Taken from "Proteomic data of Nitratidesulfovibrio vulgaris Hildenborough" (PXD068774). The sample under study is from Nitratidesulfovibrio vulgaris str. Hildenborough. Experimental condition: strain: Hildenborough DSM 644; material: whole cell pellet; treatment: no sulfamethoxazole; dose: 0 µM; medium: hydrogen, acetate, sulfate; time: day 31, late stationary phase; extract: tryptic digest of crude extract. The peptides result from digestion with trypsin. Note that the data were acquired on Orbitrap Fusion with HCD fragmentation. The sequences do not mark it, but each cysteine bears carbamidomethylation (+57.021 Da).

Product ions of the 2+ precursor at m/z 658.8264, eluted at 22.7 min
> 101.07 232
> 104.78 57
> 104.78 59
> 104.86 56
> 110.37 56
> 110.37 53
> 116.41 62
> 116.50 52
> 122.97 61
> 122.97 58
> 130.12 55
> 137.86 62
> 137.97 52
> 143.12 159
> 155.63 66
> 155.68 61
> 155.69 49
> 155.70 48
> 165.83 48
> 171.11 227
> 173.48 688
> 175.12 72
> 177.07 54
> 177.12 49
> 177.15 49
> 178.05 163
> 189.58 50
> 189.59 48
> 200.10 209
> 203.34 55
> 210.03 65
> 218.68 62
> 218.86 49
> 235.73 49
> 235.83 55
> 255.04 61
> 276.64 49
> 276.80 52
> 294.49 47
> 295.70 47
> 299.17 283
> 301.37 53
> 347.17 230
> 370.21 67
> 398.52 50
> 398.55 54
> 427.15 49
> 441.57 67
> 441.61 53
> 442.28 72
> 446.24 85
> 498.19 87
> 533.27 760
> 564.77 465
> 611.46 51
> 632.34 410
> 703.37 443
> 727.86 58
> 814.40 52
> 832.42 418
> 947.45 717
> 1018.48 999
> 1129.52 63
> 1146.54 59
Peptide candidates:
1. VAQADEAVSVGDR: 99%
Mods: none
Formula: C53H89N17O22
Calculated mass: 1315.6368 Da
Error: +1.1 ppm
Share of listed intensity explained: 65%
Residues the ladder does not order: V1-A2, G11-D12
Peak assignments:
> 101.07 232 imm Q
> 104.78 57 none
> 104.78 59 none
> 104.86 56 none
> 110.37 56 none
> 110.37 53 none
> 116.41 62 none
> 116.50 52 none
> 122.97 61 none
> 122.97 58 none
> 130.12 55 none
> 137.86 62 none
> 137.97 52 none
> 143.12 159 a2
> 155.63 66 none
> 155.68 61 none
> 155.69 49 none
> 155.70 48 none
> 165.83 48 none
> 171.11 227 b2
> 173.48 688 none
> 175.12 72 y1
> 177.07 54 none
> 177.12 49 none
> 177.15 49 none
> 178.05 163 none
> 189.58 50 none
> 189.59 48 none
> 200.10 209 int(AQ)
> 203.34 55 none
> 210.03 65 none
> 218.68 62 none
> 218.86 49 none
> 235.73 49 none
> 235.83 55 none
> 255.04 61 none
> 276.64 49 none
> 276.80 52 none
> 294.49 47 none
> 295.70 47 none
> 299.17 283 b3
> 301.37 53 none
> 347.17 230 y3
> 370.21 67 b4
> 398.52 50 none
> 398.55 54 none
> 427.15 49 none
> 441.57 67 none
> 441.61 53 none
> 442.28 72 none
> 446.24 85 y4
> 498.19 87 none
> 533.27 760 y5
> 564.77 465 y11-H2O^2+
> 611.46 51 none
> 632.34 410 y6
> 703.37 443 y7
> 727.86 58 none
> 814.40 52 y8-H2O
> 832.42 418 y8
> 947.45 717 y9
> 1018.48 999 y10
> 1129.52 63 y11-NH3
> 1146.54 59 y11